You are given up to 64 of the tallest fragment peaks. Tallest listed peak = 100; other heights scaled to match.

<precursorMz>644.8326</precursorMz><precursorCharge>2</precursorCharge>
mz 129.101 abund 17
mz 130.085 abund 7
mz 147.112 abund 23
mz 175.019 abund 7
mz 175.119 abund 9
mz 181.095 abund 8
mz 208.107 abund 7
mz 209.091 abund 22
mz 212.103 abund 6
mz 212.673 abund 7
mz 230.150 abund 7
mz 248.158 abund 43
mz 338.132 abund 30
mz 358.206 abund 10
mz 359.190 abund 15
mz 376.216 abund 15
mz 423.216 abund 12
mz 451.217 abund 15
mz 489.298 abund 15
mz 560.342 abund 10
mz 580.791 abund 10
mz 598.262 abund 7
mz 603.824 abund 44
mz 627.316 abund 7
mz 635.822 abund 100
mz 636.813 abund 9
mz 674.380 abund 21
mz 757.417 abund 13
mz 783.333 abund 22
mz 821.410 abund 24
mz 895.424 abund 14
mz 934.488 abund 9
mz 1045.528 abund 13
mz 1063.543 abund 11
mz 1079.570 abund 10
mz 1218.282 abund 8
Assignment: QPELM[Oxidation]NALQTK 99%
Modifications: oxidation on M5 | Formula: C54H93N15O19S | Calculated mass: 1287.6493 Da | Mass error: +1.1 ppm | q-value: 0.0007 | Observed mass: 1287.651 Da | Stretches of unproven order: none
Ions assigned:
mz 129.101 abund 17 (y1-H2O)
mz 130.085 abund 7 (y1-NH3)
mz 147.112 abund 23 (y1)
mz 175.019 abund 7 (unknown)
mz 175.119 abund 9 (unknown)
mz 181.095 abund 8 (unknown)
mz 208.107 abund 7 (b2-H2O)
mz 209.091 abund 22 (b2-NH3)
mz 212.103 abund 6 (unknown)
mz 212.673 abund 7 (unknown)
mz 230.150 abund 7 (y2-H2O)
mz 248.158 abund 43 (y2)
mz 338.132 abund 30 (b3-NH3)
mz 358.206 abund 10 (y3-H2O)
mz 359.190 abund 15 (y3-NH3)
mz 376.216 abund 15 (y3)
mz 423.216 abund 12 (unknown)
mz 451.217 abund 15 (b4-NH3)
mz 489.298 abund 15 (y4)
mz 560.342 abund 10 (y5)
mz 580.791 abund 10 (y10++)
mz 598.262 abund 7 (unknown)
mz 603.824 abund 44 (unknown)
mz 627.316 abund 7 (unknown)
mz 635.822 abund 100 (p-H2O++)
mz 636.813 abund 9 (unknown)
mz 674.380 abund 21 (y6)
mz 757.417 abund 13 (y7-CH4SO)
mz 783.333 abund 22 (b7-NH3)
mz 821.410 abund 24 (y7)
mz 895.424 abund 14 (b8-H2O)
mz 934.488 abund 9 (y8)
mz 1045.528 abund 13 (y9-H2O)
mz 1063.543 abund 11 (y9)
mz 1079.570 abund 10 (unknown)
mz 1218.282 abund 8 (unknown)

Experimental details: Proteins were cut into peptides with trypsin. Acquisition details: instrument Orbitrap Exploris 480, fragmentation HCD.